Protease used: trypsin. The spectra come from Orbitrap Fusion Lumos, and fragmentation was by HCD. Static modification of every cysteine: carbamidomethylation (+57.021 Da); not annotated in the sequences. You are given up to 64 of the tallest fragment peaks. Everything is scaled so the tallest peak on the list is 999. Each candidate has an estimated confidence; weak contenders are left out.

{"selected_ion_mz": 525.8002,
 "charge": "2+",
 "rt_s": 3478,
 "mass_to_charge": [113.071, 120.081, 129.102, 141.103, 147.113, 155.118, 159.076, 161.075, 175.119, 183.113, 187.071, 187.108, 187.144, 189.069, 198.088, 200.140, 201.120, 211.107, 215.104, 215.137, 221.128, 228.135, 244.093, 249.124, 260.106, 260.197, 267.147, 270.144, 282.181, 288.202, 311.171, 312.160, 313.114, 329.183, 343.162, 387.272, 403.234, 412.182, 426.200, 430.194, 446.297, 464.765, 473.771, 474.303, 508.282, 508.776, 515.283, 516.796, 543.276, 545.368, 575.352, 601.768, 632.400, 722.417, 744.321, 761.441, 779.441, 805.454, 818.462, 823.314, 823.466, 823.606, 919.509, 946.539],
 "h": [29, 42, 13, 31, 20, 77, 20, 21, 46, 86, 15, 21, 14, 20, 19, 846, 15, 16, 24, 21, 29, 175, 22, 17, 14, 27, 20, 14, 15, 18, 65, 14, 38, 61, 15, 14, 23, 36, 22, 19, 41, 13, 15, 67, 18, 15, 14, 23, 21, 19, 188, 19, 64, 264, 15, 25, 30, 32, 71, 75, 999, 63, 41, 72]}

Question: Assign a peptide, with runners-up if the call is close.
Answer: NITFTSVIR - confident, 99%

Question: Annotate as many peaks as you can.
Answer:
  823.466 y(7)+
  200.140 a(2)+
  722.417 y(6)+
  575.352 y(5)+
  228.135 b(2)+
  474.303 y(4)+
  311.171 b(3)-H2O+
  329.183 b(3)+
  175.119 y(1)+
  120.081 Imm-F
  805.454 y(7)-H2O+
  221.128 int. TF-CO
  516.796 p-H2O++
  403.234 y(7)-H2O++
  215.137 int. IT
  187.108 int. SV
  288.202 y(2)+
  249.124 int. TF
  211.107 b(2)-NH3+
  312.160 b(3)-NH3+
  187.144 int. IT-CO
  387.272 y(3)+

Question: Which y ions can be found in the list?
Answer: y1, y2, y3, y4, y5, y6 and y7.